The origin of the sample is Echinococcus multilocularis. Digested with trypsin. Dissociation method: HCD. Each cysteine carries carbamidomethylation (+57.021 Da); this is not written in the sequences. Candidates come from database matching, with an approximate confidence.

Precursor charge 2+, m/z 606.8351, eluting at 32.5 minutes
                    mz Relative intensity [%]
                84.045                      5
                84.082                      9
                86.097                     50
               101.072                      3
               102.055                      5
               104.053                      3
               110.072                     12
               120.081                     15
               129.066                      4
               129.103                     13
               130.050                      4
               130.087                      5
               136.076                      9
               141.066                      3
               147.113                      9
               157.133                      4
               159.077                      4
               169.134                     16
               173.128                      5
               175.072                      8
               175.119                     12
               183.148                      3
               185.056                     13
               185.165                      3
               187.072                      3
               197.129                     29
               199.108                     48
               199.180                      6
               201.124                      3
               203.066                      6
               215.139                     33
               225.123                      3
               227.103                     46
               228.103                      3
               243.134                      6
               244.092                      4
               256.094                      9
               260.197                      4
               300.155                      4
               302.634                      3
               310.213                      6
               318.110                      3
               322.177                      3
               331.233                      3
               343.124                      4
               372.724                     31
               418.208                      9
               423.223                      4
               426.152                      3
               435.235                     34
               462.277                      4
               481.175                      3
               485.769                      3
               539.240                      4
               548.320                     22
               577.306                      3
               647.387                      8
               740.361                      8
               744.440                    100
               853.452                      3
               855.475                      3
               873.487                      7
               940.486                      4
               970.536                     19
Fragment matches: 175.119 [y1+], 435.235 [y3+], 548.320 [y4+], 647.387 [y5+], 744.440 [y6+], 372.724 [y6++], 873.487 [y7+], 970.536 [y8+], 485.769 [y8++], 243.134 [b2+], 418.208 [y3-NH3+], 855.475 [y7-H2O+], 225.123 [b2-H2O+], 322.177 [b3-H2O+], 102.055 [a1+], 215.139 [a2+], 169.134 [internal-PV-CO], 197.129 [internal-PV], 199.108 [internal-PE-CO], 227.103 [internal-PE], 310.213 [internal-PVI], 423.223 [internal-PEPV], 84.045 [immonium E-H2O], 86.097 [immonium L/I], 136.076 [immonium Y]
Top hit: ELPEPVIPYR
Est. probability: 0.99
Alternatives: none in contention
Molecular formula: C57H89N13O16
Precursor error: +0.5 ppm
Share of listed intensity explained: 71%
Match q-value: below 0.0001
Source protein: Rho GTPase activating protein 24 (EmuJ_000489900, A0A068Y5S5)
Taxon: Echinococcus multilocularis
Stretches of unproven order: E1-L2, P8-Y9